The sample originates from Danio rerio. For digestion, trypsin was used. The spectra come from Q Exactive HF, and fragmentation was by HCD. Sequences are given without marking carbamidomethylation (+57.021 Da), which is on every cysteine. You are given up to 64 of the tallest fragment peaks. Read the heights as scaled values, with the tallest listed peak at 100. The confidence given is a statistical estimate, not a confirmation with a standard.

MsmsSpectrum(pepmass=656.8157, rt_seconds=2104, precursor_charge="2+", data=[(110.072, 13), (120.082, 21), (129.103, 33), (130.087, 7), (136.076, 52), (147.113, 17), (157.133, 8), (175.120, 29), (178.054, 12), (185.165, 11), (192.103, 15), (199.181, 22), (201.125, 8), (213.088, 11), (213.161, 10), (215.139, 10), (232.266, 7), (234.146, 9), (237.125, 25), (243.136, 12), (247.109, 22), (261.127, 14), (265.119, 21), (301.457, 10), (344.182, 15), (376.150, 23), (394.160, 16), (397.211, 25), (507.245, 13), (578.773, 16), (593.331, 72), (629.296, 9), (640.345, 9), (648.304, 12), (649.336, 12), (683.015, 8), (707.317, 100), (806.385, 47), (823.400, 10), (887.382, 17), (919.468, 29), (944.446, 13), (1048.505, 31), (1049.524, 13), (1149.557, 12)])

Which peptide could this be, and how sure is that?
YTELVGQMTDR
Confidence in the match: firm
Not ruled out: nothing close

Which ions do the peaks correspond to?
175.120 = y1; 707.317 = y6; 806.385 = y7; 919.468 = y8; 1048.505 = y9; 1149.557 = y10; 265.119 = b2; 394.160 = b3; 507.245 = b4; 247.109 = b2-H2O; 376.150 = b3-H2O; 237.125 = a2; 648.304 = p-NH3²⁺; 185.165 = internal LV-CO; 213.161 = internal LV; 215.139 = internal EL-CO; 243.136 = internal EL; 344.182 = internal TEL; 136.076 = immonium Y